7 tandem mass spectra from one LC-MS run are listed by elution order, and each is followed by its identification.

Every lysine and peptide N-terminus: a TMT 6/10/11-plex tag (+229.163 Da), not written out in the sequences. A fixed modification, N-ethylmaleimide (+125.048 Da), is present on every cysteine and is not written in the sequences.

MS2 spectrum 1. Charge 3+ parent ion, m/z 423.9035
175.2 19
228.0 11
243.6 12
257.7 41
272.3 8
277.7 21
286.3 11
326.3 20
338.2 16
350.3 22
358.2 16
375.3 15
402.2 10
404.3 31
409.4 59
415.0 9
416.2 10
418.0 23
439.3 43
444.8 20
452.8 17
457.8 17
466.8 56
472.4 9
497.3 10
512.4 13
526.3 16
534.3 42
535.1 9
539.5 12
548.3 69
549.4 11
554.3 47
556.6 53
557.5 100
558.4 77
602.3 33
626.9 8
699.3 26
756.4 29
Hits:
1. QRGPYTYR	0.99
PTMs: only the fixed ones | Precursor error: +4.6 ppm | Protein match: Platelet glycoprotein 4 (Cd36, Q08857) | Species: Mus musculus
Peak labels: y(1) 175.2; b(2)++ 257.7; b(3)++ 286.3; y(2) 338.2; y(5)++ 350.3; b(1) 358.2; b(5)++ 416.2; precursor-H2O+++ 418.0; y(3) 439.3; b(6)-H2O++ 457.8; b(6)++ 466.8; b(2)-NH3 497.3; b(7)-H2O++ 539.5; b(7)++ 548.3; b(3)-NH3 554.3; y(4) 602.3; y(5) 699.3; y(6) 756.4

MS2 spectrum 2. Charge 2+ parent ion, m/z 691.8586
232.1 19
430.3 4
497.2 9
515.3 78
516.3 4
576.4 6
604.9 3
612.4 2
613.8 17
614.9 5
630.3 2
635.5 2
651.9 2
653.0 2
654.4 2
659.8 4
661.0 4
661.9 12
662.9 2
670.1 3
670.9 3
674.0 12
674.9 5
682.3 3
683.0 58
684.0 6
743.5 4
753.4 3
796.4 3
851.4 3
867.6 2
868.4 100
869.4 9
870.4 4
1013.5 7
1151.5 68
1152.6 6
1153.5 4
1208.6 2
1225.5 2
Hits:
1. YFGRDPADGR	0.90
PTMs: only the fixed ones | Precursor error: +6.1 ppm | Protein match: Polyribonucleotide nucleotidyltransferase 1, mitochondrial (Pnpt1, Q8K1R3) | Species: Mus musculus
Peak labels: y(2) 232.1; y(5)-H2O 497.2; y(5) 515.3; y(5) iso1 516.3; y(6)-H2O 612.4; y(6) 630.3; precursor-H2O++ 683.0; b(4) 753.4; b(5)-NH3 851.4; b(5) 868.4; b(5) iso1 869.4; b(8) 1151.5; b(8) iso1 1152.6; b(9) 1208.6

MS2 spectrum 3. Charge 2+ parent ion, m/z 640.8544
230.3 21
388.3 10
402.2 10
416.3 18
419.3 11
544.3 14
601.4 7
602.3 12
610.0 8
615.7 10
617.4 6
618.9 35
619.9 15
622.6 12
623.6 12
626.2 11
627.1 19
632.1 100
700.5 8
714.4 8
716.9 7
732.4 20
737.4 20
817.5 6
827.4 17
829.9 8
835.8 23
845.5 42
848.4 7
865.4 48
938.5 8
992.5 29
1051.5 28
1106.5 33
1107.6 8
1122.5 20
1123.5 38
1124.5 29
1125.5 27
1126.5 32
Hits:
1. WQTSIFNR	0.99
PTMs: only the fixed ones | Precursor error: +5.2 ppm | Protein match: Membrane-bound transcription factor site-2 protease (Mbtps2, Q8CHX6) | Species: Mus musculus
Peak labels: a(1) 388.3; b(1) 416.3; y(3)-NH3 419.3; b(2) 544.3; a(3) 617.4; precursor-H2O++ 632.1; b(4)-H2O 714.4; b(4) 732.4; y(6) 737.4; a(5) 817.5; b(5)-H2O 827.4; b(5) 845.5; y(7)-NH3 848.4; y(7) 865.4; b(6) 992.5; b(7) 1106.5; b(7) iso1 1107.6

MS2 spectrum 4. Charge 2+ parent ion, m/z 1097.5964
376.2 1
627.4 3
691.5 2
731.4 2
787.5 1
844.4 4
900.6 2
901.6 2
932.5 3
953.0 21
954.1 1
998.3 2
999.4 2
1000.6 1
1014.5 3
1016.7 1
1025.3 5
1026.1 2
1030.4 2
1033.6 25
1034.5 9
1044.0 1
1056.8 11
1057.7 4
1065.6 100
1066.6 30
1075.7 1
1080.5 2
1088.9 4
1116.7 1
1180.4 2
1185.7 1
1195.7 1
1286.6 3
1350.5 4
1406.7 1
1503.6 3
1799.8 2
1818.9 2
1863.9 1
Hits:
1. TPVGFIGLGNM[+15.9949]GNPM[+15.9949]AK	0.90
PTMs: oxidation on M11 and oxidation on M15 | Precursor error: +4.1 ppm | Protein match: 3-hydroxyisobutyrate dehydrogenase, mitochondrial (Hibadh, Q99L13) | Species: Mus musculus
Peak labels: y(1) 376.2; y(4) 691.5; y(16)++ 932.5; b(8) 1014.5; b(10) 1185.7; y(11) 1350.5; b(13) 1503.6; b(16) 1818.9

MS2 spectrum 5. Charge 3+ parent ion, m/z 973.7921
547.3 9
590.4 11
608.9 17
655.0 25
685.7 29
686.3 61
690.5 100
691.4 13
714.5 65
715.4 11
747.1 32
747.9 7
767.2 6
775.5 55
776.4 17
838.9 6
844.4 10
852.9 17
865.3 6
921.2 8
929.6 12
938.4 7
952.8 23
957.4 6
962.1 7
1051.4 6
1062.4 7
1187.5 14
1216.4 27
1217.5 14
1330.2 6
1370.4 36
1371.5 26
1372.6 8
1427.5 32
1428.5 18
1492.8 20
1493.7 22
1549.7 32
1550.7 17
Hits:
1. THCLELQEALGPGPGPTSDDGCSR	0.90
PTMs: only the fixed ones | Precursor error: +5.7 ppm | Protein match: Probable thioesterase PNKD (Pnkd, Q69ZP3) | Species: Mus musculus
Peak labels: y(4) 547.3; b(7)++ 590.4; y(11)++ 608.9; b(8)++ 655.0; y(13)++ 685.7; b(9)++ 690.5; y(14)++ 714.5; b(10)++ 747.1; b(11)++ 775.5; b(13)++ 852.9; b(15)++ 929.6; b(5) 938.4; b(6) 1051.4; y(9) 1062.4; b(20)++ 1187.5; y(11) 1216.4; y(11) iso1 1217.5; y(13) 1370.4; y(13) iso1 1371.5; y(14) 1427.5; y(14) iso1 1428.5; b(10) 1492.8; b(10) iso1 1493.7; b(11) 1549.7; b(11) iso1 1550.7

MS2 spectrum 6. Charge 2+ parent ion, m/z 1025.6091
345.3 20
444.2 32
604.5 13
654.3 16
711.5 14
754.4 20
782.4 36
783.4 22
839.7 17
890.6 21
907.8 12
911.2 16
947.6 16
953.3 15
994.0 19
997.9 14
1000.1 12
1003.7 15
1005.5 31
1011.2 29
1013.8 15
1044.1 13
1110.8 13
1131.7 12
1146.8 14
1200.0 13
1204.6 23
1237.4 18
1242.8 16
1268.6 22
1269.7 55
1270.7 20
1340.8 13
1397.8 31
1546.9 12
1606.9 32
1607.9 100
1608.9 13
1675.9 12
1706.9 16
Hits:
1. DVPLGAPLCIIVEK	0.90
PTMs: only the fixed ones | Precursor error: +4.2 ppm | Protein match: Dihydrolipoyllysine-residue acetyltransferase component of pyruvate dehydrogenase complex, mitochondrial (Dlat, Q8BMF4) | Species: Mus musculus
Peak labels: b(1) 345.3; b(2) 444.2; y(3) 604.5; b(4) 654.3; b(5) 711.5; a(6) 754.4; b(6) 782.4; b(6) iso1 783.4; y(8) 1268.6; y(12) 1606.9

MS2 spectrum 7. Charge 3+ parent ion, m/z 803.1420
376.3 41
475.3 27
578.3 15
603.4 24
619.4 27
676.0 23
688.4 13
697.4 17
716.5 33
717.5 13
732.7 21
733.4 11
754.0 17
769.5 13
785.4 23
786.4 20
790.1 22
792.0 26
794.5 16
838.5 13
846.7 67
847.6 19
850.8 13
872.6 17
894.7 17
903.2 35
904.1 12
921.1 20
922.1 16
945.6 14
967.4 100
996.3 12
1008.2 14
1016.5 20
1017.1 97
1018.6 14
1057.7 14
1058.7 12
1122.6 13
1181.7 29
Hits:
1. EISHEAIDLINNLLQVK	0.99
PTMs: only the fixed ones | Precursor error: +6.4 ppm | Protein match: Serine/threonine-protein kinase D1 (Prkd1, Q62101) | Species: Mus musculus
Peak labels: y(1) 376.3; y(2) 475.3; y(3) 603.4; b(9)++ 619.4; b(10)++ 676.0; y(4) 716.5; y(4) iso1 717.5; b(12)++ 790.1; y(12)++ 792.0; b(13)++ 846.7; b(14)++ 903.2; b(15)++ 967.4; y(7) 1057.7; y(7) iso1 1058.7

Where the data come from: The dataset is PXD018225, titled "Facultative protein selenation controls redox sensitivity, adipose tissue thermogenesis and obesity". The biological material was derived from Mus musculus. The peptides result from digestion with trypsin. Mass spectrometer LTQ Orbitrap Velos, fragmentation CID. Fragments were measured at unit resolution, so match them within 0.5 m/z.